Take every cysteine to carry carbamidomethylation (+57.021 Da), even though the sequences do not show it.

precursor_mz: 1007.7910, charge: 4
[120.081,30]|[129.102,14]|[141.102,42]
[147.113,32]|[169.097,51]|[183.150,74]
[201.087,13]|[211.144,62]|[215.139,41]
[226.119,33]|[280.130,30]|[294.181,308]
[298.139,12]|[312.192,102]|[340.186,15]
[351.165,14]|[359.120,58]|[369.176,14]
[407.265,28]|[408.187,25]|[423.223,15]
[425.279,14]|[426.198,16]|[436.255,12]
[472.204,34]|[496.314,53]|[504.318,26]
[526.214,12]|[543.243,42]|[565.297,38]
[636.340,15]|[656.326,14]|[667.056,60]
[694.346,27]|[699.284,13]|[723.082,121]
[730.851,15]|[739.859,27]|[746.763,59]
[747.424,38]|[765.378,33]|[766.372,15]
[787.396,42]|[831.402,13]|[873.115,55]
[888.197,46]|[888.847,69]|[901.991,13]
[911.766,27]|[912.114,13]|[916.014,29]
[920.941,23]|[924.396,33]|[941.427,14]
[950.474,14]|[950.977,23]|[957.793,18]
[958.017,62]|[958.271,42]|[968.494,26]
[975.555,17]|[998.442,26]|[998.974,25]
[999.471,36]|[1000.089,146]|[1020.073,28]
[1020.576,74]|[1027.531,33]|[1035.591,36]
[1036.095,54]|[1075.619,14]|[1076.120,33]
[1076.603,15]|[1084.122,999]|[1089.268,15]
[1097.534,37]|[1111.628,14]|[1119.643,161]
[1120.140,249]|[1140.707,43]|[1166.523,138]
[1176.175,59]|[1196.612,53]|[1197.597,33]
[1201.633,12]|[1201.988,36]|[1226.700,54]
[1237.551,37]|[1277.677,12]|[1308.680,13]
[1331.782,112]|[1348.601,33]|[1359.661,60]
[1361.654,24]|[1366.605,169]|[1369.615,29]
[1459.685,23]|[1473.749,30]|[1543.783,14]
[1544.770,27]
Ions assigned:
y1	147.11
y10	1140.71
y16 2+	916.01
y18 2+	1000.09
y18 3+	667.06
y19 2+	1035.59
y20 2+	1084.12
y20 3+	723.08
y21 2+	1119.64
y21 3+	746.76
y22 2+	1176.18
y23 2+	1226.70
y25 2+	1331.78
y25 3+	888.20
y33 3+	1201.63
b2	201.09
b3	298.14
b4	369.18
b5	426.20
b7	636.34
b8	765.38
b12	1237.55
b13	1366.61
y1-H2O	129.10
y20-NH3 2+	1075.62
b3-H2O	280.13
b4-H2O	351.17
b5-H2O	408.19
b13-H2O	1348.60
internal AP-CO	141.10
internal AP	169.10
internal PL-CO	183.15
internal PL	211.14
internal LT	215.14
internal PQ	226.12
internal PLT	312.19
internal PLE	340.19
internal PLTL	425.28
internal PAGPL	436.26
internal PLTLA	496.31
internal PAGPLE	565.30
internal PLEEDD	699.28
y19 2+ isotope	1036.10
y20-NH3 2+ isotope	1076.12
y21 2+ isotope	1120.14
Proposed peptide: EAPAGPLEEDDLEPLTLAPAPAPRPPQDLIGLRLAQEK (90%)
Share of listed intensity explained: 62%; Species: Homo sapiens; Precursor neutral mass: 4027.135 Da; Order not shown by the fragments: E1-A2, P6-L7, E9-L12, P14-L15, P21-A22, P23-D28, L29-E37
Further peaks fit a co-eluting peptide: DENLALYVENQFREFK (2+, m/z 1008.00): y2 294.18, b3 359.12, y3 423.22, b4 472.20, b5 543.24, b6 656.33, y7 968.49, y8 1097.53, y9 1196.61, y10 1359.66, y12 1543.78

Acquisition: Sampled organism(s): Homo sapiens. Experimental condition: method: Q Exactive, LC-MS/MS. The peptides come from proteins digested with trypsin. Note that fragmentation was by HCD.